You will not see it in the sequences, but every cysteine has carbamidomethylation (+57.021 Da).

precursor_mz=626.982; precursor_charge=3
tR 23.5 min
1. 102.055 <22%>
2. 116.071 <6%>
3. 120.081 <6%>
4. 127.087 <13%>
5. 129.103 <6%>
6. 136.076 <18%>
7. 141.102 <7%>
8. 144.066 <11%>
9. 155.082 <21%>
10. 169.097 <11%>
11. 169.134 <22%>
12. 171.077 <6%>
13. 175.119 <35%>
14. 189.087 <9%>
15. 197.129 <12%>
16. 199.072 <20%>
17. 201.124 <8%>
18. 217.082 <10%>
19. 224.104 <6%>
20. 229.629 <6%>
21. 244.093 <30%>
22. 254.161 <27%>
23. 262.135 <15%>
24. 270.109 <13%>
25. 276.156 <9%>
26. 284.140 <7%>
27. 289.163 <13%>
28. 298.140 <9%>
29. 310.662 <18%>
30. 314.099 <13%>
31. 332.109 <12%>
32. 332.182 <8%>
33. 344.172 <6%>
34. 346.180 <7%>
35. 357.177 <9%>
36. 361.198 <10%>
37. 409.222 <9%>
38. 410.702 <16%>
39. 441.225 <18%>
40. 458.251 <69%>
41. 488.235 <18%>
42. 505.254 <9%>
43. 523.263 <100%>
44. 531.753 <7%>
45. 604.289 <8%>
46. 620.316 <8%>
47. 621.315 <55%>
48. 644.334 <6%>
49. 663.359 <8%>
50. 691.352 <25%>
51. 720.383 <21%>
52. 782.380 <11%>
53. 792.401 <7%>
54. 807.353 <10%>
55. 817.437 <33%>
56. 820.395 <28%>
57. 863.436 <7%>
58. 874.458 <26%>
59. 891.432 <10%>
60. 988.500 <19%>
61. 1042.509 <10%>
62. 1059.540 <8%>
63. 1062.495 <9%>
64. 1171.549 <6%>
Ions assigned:
  175.119 y1
  361.198 y2
  458.251 y3
  229.629 y3^2
  621.315 y4
  720.383 y5
  817.437 y6
  409.222 y6^2
  874.458 y7
  988.500 y8
  1059.540 y9
  254.161 b2
  523.263 b5
  262.135 b5^2
  620.316 b6
  310.662 b6^2
  691.352 b7
  346.180 b7^2
  820.395 b8
  410.702 b8^2
  891.432 b9
  1062.495 b11
  531.753 b11^2
  344.172 y2-NH3
  441.225 y3-NH3
  604.289 y4-NH3
  1042.509 y9-NH3
  1171.549 y10-NH3
  505.254 b5-H2O
  663.359 a7
  792.401 a8
  863.436 a9
  127.087 int. PG-CO
  141.102 int. PA-CO
  155.082 int. PG
  169.097 int. PA
  169.134 int. PV-CO
  197.129 int. PV
  270.109 int. PGD
  284.140 int. PW
  298.140 int. PAE
  102.055 imm(E)
  136.076 imm(Y)
Peptide call: PRPGDPAEANGPVYPWR
Confidence: very high
Mods: none | Intensity explained: 78% | Cleavages seen: 13 of 16 | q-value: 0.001 | Protein match: Cartilage intermediate layer protein 2 (CILP2, Q8IUL8) | Order not fixed by the main ion series: P1-R2, P3-D5

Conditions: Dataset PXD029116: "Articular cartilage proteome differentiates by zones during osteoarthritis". Species of origin: Homo sapiens. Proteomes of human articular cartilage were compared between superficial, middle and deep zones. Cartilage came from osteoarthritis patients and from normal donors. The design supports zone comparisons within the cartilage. The sample: material: articular cartilage; extract: middle zone. The peptides come from proteins digested with trypsin. Instrument for these spectra: Q Exactive.